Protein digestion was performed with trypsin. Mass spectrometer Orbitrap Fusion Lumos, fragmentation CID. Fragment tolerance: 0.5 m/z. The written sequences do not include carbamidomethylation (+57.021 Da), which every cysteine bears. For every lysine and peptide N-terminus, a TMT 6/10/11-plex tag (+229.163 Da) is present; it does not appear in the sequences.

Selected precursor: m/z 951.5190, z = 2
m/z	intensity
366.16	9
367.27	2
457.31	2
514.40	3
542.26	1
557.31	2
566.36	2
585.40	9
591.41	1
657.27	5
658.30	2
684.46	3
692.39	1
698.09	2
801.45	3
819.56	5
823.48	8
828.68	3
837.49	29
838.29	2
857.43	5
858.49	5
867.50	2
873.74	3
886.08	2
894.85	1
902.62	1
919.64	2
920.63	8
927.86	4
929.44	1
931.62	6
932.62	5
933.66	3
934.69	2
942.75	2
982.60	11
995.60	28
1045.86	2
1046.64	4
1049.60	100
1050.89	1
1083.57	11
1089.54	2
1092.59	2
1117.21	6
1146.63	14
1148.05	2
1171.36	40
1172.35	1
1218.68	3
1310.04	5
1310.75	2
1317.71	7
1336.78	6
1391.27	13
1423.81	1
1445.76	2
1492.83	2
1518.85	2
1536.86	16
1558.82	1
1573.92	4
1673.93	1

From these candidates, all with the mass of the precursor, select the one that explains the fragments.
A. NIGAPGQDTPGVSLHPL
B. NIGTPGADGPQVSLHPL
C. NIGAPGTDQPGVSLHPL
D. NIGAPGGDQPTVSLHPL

A: NIGAPGQDTPGVSLHPL.

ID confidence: 0.99
Marked peaks:
m/z 366.16: y3
m/z 367.27: y3 isotope
m/z 457.31: b2
m/z 514.40: b3
m/z 566.36: y5
m/z 585.40: b4
m/z 801.45: y8-H2O
m/z 819.56: y8
m/z 837.49: b15(2+)
m/z 867.50: b7
m/z 920.63: y9
m/z 982.60: b8
m/z 1083.57: b9
m/z 1146.63: y11-NH3
m/z 1317.71: y13
m/z 1336.78: b12
m/z 1423.81: b13
m/z 1445.76: y15
m/z 1518.85: b14-H2O
m/z 1536.86: b14
m/z 1673.93: b15